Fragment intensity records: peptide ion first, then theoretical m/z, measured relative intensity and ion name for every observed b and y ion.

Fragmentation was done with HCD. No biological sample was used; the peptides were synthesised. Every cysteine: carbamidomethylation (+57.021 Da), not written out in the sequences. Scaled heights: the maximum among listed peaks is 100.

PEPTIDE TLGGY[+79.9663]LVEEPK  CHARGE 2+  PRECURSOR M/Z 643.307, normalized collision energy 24
#1 peak 215.139 / 43 b2
#2 peak 244.166 / 12 y2
#3 peak 272.160 / 6 b3
#4 peak 329.182 / 1 b4
#5 peak 373.208 / 5 y3
#6 peak 479.220 / 2 y7 2+
#7 peak 502.251 / 7 y4
#8 peak 507.731 / 1 y8 2+
#9 peak 536.242 / 42 y9 2+
#10 peak 572.212 / 3 b5
#11 peak 592.784 / 16 y10 2+
#12 peak 601.319 / 5 y5
#13 peak 685.296 / 2 b6
#14 peak 714.403 / 6 y6
#15 peak 784.364 / 2 b7
#16 peak 913.407 / 2 b8
#17 peak 957.433 / 5 y7
#18 peak 1014.454 / 10 y8
#19 peak 1042.449 / 3 b9
#20 peak 1071.476 / 100 y9

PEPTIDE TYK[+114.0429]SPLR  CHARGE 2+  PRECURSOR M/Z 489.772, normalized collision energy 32
#1 peak 175.119 / 11 y1
#2 peak 265.118 / 9 b2
#3 peak 357.716 / 14 y5 2+
#4 peak 385.256 / 22 y3
#5 peak 439.248 / 20 y6 2+
#6 peak 472.288 / 77 y4
#7 peak 507.256 / 16 b3
#8 peak 594.288 / 2 b4
#9 peak 714.426 / 100 y5
#10 peak 877.489 / 9 y6

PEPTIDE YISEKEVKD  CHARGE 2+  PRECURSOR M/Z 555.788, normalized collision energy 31
#1 peak 134.045 / 2 y1
#2 peak 262.140 / 13 y2
#3 peak 277.155 / 30 b2
#4 peak 361.208 / 9 y3
#5 peak 364.187 / 3 b3
#6 peak 417.714 / 20 y7 2+
#7 peak 474.256 / 10 y8 2+
#8 peak 489.269 / 4 b8 2+
#9 peak 490.251 / 4 y4
#10 peak 493.229 / 1 b4
#11 peak 618.346 / 9 y5
#12 peak 621.324 / 1 b5
#13 peak 747.388 / 5 y6
#14 peak 750.367 / 8 b6
#15 peak 834.420 / 100 y7
#16 peak 849.435 / 9 b7
#17 peak 947.504 / 7 y8

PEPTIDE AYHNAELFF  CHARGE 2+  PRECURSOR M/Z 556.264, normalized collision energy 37
#1 peak 166.086 / 100 y1
#2 peak 235.108 / 12 b2
#3 peak 313.155 / 30 y2
#4 peak 372.167 / 36 b3
#5 peak 486.210 / 28 b4
#6 peak 557.247 / 37 b5
#7 peak 686.289 / 77 b6
#8 peak 799.373 / 30 b7

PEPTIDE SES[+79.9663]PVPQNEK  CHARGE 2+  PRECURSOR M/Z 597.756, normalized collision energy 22
#1 peak 147.113 / 2 y1
#2 peak 217.082 / 13 b2
#3 peak 276.155 / 2 y2
#4 peak 384.080 / 19 b3
#5 peak 390.198 / 5 y3
#6 peak 406.219 / 3 y7 2+
#7 peak 489.718 / 16 y8 2+
#8 peak 518.257 / 1 y4
#9 peak 554.240 / 2 y9 2+
#10 peak 580.201 / 47 b5
#11 peak 615.310 / 100 y5
#12 peak 714.378 / 2 y6
#13 peak 805.313 / 2 b7
#14 peak 811.431 / 25 y7
#15 peak 978.429 / 12 y8
#16 peak 1048.398 / 1 b9

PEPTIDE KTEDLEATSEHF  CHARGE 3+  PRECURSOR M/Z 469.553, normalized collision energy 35
#1 peak 166.086 / 76 y1
#2 peak 230.150 / 7 b2
#3 peak 260.114 / 2 y4 2+
#4 peak 303.145 / 100 y2
#5 peak 310.637 / 6 y5 2+
#6 peak 359.193 / 16 b3
#7 peak 432.188 / 14 y3
#8 peak 474.219 / 76 b4
#9 peak 519.220 / 49 y4
#10 peak 587.304 / 55 b5
#11 peak 620.267 / 39 y5
#12 peak 691.305 / 28 y6
#13 peak 716.346 / 26 b6
#14 peak 787.383 / 7 b7
#15 peak 820.347 / 3 y7

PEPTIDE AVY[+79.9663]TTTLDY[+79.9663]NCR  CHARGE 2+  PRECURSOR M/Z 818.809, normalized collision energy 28
#1 peak 171.113 / 38 b2
#2 peak 175.119 / 15 y1
#3 peak 414.142 / 95 b3
#4 peak 515.190 / 39 b4
#5 peak 561.718 / 11 y8 2+
#6 peak 692.222 / 20 y4
#7 peak 783.291 / 12 y11 2+
#8 peak 807.249 / 100 y5
#9 peak 920.333 / 73 y6
#10 peak 1021.381 / 85 y7
#11 peak 1122.429 / 77 y8
#12 peak 1223.476 / 82 y9
#13 peak 1466.506 / 37 y10

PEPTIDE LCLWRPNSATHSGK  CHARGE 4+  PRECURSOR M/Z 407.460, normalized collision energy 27
#1 peak 147.113 / 7 y1
#2 peak 204.134 / 4 y2
#3 peak 214.616 / 2 y4 2+
#4 peak 265.140 / 3 y5 2+
#5 peak 274.122 / 21 b2
#6 peak 291.166 / 13 y3
#7 peak 344.175 / 1 y7 2+
#8 peak 352.184 / 2 y10 3+
#9 peak 365.197 / 1 b5 2+
#10 peak 414.211 / 13 y11 3+
#11 peak 428.225 / 7 y4
#12 peak 449.723 / 7 y9 2+
#13 peak 451.906 / 21 y12 3+
#14 peak 494.242 / 2 b13 3+
#15 peak 505.249 / 10 y13 3+
#16 peak 527.773 / 24 y10 2+
#17 peak 529.273 / 12 y5
#18 peak 600.310 / 4 y6
#19 peak 620.813 / 100 y11 2+
#20 peak 677.355 / 9 y12 2+
#21 peak 687.342 / 4 y7
#22 peak 712.349 / 2 b12 2+
#23 peak 801.385 / 2 y8
#24 peak 898.438 / 4 y9

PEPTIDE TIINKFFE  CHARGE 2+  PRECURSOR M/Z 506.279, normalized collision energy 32
#1 peak 148.060 / 24 y1
#2 peak 215.139 / 85 b2
#3 peak 295.129 / 13 y2
#4 peak 328.223 / 2 b3
#5 peak 399.213 / 2 y6 2+
#6 peak 442.197 / 7 y3
#7 peak 442.266 / 2 b4
#8 peak 570.292 / 42 y4
#9 peak 684.335 / 46 y5
#10 peak 717.429 / 13 b6
#11 peak 797.419 / 100 y6
#12 peak 864.498 / 3 b7
#13 peak 910.503 / 3 y7

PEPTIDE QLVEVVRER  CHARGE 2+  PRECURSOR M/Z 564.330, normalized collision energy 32
#1 peak 175.119 / 100 y1
#2 peak 242.150 / 55 b2
#3 peak 304.162 / 14 y2
#4 peak 329.703 / 27 y5 2+
#5 peak 341.218 / 22 b3
#6 peak 394.225 / 10 y6 2+
#7 peak 443.759 / 28 y7 2+
#8 peak 460.263 / 7 y3
#9 peak 470.261 / 10 b4
#10 peak 477.274 / 7 b8 2+
#11 peak 500.301 / 35 y8 2+
#12 peak 559.331 / 14 y4
#13 peak 658.399 / 21 y5
#14 peak 787.442 / 44 y6
#15 peak 824.499 / 10 b7
#16 peak 886.510 / 56 y7
#17 peak 953.541 / 47 b8
#18 peak 999.595 / 8 y8